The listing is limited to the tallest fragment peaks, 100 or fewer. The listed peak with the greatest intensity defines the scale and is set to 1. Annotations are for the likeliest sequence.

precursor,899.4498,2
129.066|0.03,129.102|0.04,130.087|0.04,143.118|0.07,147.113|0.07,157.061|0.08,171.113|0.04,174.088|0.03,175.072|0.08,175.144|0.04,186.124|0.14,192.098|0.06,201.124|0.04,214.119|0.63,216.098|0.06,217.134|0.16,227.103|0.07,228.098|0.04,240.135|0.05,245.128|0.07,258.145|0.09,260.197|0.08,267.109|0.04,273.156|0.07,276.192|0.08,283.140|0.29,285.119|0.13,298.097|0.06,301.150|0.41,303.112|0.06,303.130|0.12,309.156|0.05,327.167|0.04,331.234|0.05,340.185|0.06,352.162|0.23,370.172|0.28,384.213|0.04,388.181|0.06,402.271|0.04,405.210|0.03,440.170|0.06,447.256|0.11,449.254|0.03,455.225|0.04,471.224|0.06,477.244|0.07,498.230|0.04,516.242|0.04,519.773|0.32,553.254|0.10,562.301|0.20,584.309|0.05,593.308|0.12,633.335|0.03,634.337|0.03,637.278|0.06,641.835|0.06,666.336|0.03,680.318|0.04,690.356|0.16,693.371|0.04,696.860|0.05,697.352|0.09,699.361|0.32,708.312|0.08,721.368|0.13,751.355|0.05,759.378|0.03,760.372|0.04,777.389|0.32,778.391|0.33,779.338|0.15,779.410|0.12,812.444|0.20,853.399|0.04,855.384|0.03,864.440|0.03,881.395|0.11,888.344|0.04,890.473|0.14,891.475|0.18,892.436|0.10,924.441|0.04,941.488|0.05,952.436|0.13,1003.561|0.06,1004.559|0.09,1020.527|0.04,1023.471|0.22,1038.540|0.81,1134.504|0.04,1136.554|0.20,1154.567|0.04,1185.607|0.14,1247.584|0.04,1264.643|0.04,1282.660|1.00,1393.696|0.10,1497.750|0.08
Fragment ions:
  147.113 y1 +K
  260.197 y2 +L
  331.234 y3 +A
  402.271 y4 +A
  562.301 y5 +C[Carbamidomethyl]
  699.361 y6 +H
  812.444 y7 +L
  941.488 y8 +E
  1038.540 y9 +P
  519.773 y9(2+)
  1185.607 y10 +F
  593.308 y10(2+)
  1282.660 y11 +P
  641.835 y11(2+)
  1497.750 y13 +SQ
  214.119 b2 +[Carbamyl]-GI
  301.150 b3 +S
  388.181 b4 +S
  516.242 b5 +Q
  129.102 y1-18
  130.087 y1-17
  1020.527 y9-18
  1264.643 y11-18
  1393.696 y12-17
  696.860 y12-18(2+)
  697.352 y12-17(2+)
  283.140 b3-18
  370.172 b4-18
  498.230 b5-18
  186.124 a2
  273.156 a3
  157.061 int SS-18
  175.072 int SS
  201.124 int IS
  216.098 int SQ
  217.134 int PF-28
  227.103 int PE
  245.128 int PF
  285.119 int SSQ-18
  298.097 int HC[Carbamidomethyl]
  303.112 int C[Carbamidomethyl]AA
  303.130 int SSQ
  340.185 int PEL
  440.170 int HC[Carbamidomethyl]AA
  471.224 int PFPE
  477.244 int PELH
  584.309 int PFPEL
  637.278 int PELHC[Carbamidomethyl]
  708.312 int PELHC[Carbamidomethyl]A
  721.368 int PFPELH
Ranking: {"[Carbamyl]-GISSQPFPELHC[Carbamidomethyl]AALK": "99%"}
PTMs: carbamylation on the N-terminus and carbamidomethylation on C12 | Formula: C79H124N22O24S | Precursor mass error: -1.6 ppm | Explained intensity: 64% | Cleavages seen: 14 of 15 | Protein match: 26S proteasome non-ATPase regulatory subunit 5 (PSMD5, Q16401) | Taxon: Homo sapiens | Observed mass: 1796.885 Da

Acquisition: Species of origin: Homo sapiens. The sample: clinical group: histologically normal; time: adult; material: CD4+ T cells; extract: basic reversed-phase peptide fractionation; method: basic reversed-phase fractionation, LTQ Orbitrap Elite; fraction: 22. Cleaved with trypsin. The fragmentation method was HCD.